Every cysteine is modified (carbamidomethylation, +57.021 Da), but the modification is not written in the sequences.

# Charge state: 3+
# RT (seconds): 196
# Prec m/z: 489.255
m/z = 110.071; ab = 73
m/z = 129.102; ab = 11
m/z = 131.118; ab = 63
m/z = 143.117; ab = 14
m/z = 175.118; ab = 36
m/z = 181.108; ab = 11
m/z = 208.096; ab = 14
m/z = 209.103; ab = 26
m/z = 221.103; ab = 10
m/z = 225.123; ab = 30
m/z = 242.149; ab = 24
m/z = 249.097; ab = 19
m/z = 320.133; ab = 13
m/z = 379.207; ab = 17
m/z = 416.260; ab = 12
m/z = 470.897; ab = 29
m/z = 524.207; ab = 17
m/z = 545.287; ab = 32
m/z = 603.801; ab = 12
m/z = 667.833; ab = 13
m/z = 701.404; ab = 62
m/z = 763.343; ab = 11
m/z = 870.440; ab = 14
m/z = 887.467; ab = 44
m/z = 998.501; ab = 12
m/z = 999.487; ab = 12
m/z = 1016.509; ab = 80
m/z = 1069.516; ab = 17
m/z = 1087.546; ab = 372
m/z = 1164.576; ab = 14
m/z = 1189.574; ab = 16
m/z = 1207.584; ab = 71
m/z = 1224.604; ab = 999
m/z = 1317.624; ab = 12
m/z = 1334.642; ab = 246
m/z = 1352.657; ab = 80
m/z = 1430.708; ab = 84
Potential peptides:
#1 LQHAEADREQLR (99%)
Theoretical neutral mass: 1464.7433 Da
Bond coverage: 8 of 11
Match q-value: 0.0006
Residues the ladder does not order: A6-D7, R8-E9, Q10-L11
Labelled peaks: 110.07 Imm-H, 175.12 y(1), 181.11 internal HA-CO, 209.10 internal HA, 225.12 b(2)-NH3, 242.15 b(2), 379.21 b(3), 416.26 y(3), 603.80 y(10)-H2O^2, 667.83 y(11)-H2O^2, 701.40 y(5), 870.44 y(7)-NH3, 887.47 y(7), 998.50 y(8)-H2O, 999.49 y(8)-NH3, 1016.51 y(8), 1087.55 y(9), 1207.58 y(10)-NH3, 1224.60 y(10), 1334.64 y(11)-H2O, 1352.66 y(11)

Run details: Proteolysis was carried out with trypsin. Instrument for these spectra: Orbitrap Fusion Lumos.